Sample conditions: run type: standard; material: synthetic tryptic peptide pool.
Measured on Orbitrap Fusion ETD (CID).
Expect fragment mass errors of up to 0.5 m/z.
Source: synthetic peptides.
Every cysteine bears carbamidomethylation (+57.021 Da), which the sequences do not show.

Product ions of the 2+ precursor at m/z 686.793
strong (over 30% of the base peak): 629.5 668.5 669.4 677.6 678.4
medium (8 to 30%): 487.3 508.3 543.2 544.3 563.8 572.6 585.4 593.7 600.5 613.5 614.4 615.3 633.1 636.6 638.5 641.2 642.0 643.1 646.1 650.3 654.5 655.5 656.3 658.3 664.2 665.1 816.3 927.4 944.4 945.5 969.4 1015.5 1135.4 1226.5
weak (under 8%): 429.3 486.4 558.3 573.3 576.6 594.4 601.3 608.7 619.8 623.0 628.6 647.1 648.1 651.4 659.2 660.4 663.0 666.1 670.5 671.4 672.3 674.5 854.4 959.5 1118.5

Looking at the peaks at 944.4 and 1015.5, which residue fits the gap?
The difference is 71.1, which corresponds to alanine (A), residue mass 71.0.

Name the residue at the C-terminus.
K, lysine.

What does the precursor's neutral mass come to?
Taking the proton mass 1.00728 off the m/z and then multiplying by 2 gives 1371.571 Da.

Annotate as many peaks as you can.
816.3 y6 | 944.4 y7 | 1015.5 y8 | 508.3 y8(2+) | 629.5 y10(2+) | 429.3 b4 | 854.4 b7 | 969.4 b8 | 1226.5 b10 | 927.4 y7-NH3 | 677.6 parent-H2O(2+)

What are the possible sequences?
DLEAQCHDQEK
Confidence in the match: 99%